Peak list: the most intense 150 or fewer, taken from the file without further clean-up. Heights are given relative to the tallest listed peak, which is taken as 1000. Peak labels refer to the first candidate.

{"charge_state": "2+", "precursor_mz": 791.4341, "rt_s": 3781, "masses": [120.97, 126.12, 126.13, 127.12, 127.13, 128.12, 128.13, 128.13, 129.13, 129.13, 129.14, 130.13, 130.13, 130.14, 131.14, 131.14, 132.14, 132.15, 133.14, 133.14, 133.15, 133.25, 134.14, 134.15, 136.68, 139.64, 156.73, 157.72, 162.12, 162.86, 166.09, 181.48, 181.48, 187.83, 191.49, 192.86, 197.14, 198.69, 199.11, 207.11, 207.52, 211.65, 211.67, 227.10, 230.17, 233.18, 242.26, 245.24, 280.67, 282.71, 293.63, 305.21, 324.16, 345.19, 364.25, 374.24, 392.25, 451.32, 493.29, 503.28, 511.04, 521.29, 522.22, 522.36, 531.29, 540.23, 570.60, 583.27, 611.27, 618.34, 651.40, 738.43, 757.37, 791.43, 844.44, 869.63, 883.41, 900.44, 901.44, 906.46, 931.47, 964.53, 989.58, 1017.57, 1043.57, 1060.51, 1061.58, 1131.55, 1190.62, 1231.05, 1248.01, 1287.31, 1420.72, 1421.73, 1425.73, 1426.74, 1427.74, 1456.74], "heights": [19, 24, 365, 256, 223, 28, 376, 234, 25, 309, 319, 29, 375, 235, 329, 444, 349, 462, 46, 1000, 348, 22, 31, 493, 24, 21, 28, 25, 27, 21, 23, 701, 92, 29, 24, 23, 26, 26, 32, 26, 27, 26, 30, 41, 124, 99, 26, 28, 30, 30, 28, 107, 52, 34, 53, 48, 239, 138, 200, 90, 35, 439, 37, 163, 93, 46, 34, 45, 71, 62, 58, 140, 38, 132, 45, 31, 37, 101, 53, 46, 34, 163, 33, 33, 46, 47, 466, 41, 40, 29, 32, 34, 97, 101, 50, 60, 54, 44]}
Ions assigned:
451.32	y1
522.36	y2
651.40	y3
738.43	y4
964.53	y6
1061.58	y7
531.29	y7++
1190.62	y8
392.25	b1
521.29	b2
618.34	b3
844.44	b5
931.47	b6
1060.51	b7
1131.55	b8
1043.57	y7-H2O
503.28	b2-H2O
364.25	a1
493.29	a2
791.43	prec++
199.11	int(EP-CO)
227.10	int(EP)
324.16	int(EPP)
540.23	int(PPESE)
611.27	int(PPESEA)
305.21	tag ion
126.12	reporter ion
126.13	reporter ion
127.12	reporter ion
127.13	reporter ion
128.12	reporter ion
128.13	reporter ion
128.13	reporter ion
129.13	reporter ion
129.13	reporter ion
129.14	reporter ion
130.13	reporter ion
130.13	reporter ion
130.14	reporter ion
131.14	reporter ion
131.14	reporter ion
132.14	reporter ion
132.15	reporter ion
133.14	reporter ion
133.14	reporter ion
133.15	reporter ion
134.14	reporter ion
134.15	reporter ion
Matches: {"(tmtpro)-SEPPESEAK(tmtpro)": "high"}
Mods: a TMTpro tag on the N-terminus and a TMTpro tag on K9; Formula: C56[13C]14H114N12[15N]4O24; Share of listed intensity explained: 78%; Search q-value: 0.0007; Organism: Mus musculus; Neutral mass: 1580.854 Da; Stretches of unproven order: P4-E5

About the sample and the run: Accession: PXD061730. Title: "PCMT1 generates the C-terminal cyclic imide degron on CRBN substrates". Species listed for the study: Homo sapiens and Mus musculus. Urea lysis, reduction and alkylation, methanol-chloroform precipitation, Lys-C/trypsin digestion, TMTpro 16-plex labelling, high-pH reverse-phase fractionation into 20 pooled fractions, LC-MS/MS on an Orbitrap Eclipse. Recorded for this sample: run type: fraction series; material: hippocampus; tmt channels: wild type and Crbn knockout mice (4 each); fraction: 4. Proteolysis: trypsin. Instrument: Orbitrap Eclipse (fragmentation by HCD).